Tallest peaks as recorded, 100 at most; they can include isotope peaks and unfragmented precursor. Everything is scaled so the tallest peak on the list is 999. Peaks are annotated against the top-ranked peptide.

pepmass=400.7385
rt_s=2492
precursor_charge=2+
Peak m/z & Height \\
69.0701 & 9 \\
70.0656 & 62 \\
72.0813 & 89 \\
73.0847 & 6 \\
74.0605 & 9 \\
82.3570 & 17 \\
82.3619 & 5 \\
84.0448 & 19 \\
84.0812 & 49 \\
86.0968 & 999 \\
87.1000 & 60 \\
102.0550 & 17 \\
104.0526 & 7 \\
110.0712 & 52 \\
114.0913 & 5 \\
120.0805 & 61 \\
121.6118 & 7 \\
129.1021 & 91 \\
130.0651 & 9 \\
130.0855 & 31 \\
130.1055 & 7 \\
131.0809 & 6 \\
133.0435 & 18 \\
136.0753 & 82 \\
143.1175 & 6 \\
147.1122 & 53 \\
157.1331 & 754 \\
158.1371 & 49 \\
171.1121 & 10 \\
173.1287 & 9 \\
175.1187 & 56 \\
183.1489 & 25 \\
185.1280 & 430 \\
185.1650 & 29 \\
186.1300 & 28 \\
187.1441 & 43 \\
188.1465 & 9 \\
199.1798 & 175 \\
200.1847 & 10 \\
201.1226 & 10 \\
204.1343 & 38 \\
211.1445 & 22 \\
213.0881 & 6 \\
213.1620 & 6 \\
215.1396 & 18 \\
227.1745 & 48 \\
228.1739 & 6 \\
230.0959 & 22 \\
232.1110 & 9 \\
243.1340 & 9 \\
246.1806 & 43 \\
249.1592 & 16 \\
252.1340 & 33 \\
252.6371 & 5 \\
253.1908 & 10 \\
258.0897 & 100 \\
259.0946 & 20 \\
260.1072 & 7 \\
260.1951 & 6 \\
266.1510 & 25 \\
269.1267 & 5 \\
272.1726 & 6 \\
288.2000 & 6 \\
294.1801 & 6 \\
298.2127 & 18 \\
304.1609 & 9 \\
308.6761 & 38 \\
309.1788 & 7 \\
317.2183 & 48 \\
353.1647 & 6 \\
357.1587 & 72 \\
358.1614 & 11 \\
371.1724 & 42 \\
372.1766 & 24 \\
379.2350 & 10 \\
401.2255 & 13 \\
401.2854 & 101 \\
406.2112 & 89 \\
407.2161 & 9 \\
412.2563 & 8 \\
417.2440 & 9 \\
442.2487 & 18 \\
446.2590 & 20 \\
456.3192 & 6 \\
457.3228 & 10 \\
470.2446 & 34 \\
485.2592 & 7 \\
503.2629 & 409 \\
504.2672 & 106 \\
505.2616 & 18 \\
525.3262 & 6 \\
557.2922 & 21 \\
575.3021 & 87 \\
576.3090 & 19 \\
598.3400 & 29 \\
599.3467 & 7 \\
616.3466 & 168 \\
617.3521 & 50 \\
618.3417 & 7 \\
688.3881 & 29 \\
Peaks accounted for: y1+ +K at 147.1122; y2+ +V at 246.1806; y3+ +C[+57.0215] at 406.2112; y4+ +P at 503.2629; y4++ at 252.1340; y5+ +L at 616.3466; y5++ at 308.6761; b2+ +AI at 185.1280; b3+ +L at 298.2127; y1-H2O+ at 129.1021; y1-NH3+ at 130.0855; a2+ at 157.1331; internal LP-CO at 183.1489; internal LP at 211.1445; internal PC[+57.0215]-CO at 230.0959; internal C[+57.0215]V-CO at 232.1110; internal PC[+57.0215] at 258.0897; internal C[+57.0215]V at 260.1072; internal PC[+57.0215]V at 357.1587; internal LPC[+57.0215] at 371.1724; internal LPC[+57.0215]V at 470.2446; Imm-P at 70.0656; Imm-V at 72.0813; Imm-K-NH3 at 84.0812; Imm-L/I at 86.0968; Imm-C(cam) at 133.0435; Imm-V isotope at 73.0847; Imm-L/I isotope at 87.1000; y1-H2O+ isotope at 130.1055; a2+ isotope at 158.1371; b2+ isotope at 186.1300; y4++ isotope at 252.6371; internal PC[+57.0215] isotope at 259.0946; y5++ isotope at 309.1788; internal PC[+57.0215]V isotope at 358.1614; y3+ isotope at 407.2161; y4+ isotope at 504.2672; y5+ isotope at 617.3521
Candidate: AILPC[+57.0215]VK 99%
Elemental formula: C36H65N9O9S | Monoisotopic mass: 799.4626 Da | Error: -0.2 ppm | Intensity explained: 75% | Bond coverage: 5 of 6 | Precursor neutral mass: 799.462 Da
Likely interfering peptide: LLEELGK/2 at m/z 401.24, with y2+ at 204.1343; b2+ at 227.1745; y3+ at 317.2183; y4+ at 446.2590; b4+ at 485.2592; y5+ at 575.3021; b5+ at 598.3400; y6+ at 688.3881

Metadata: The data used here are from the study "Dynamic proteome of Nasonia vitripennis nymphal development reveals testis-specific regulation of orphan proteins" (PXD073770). The biological source of the sample is Nasonia vitripennis. enzyme=trypsin. Instrument: Q Exactive HF.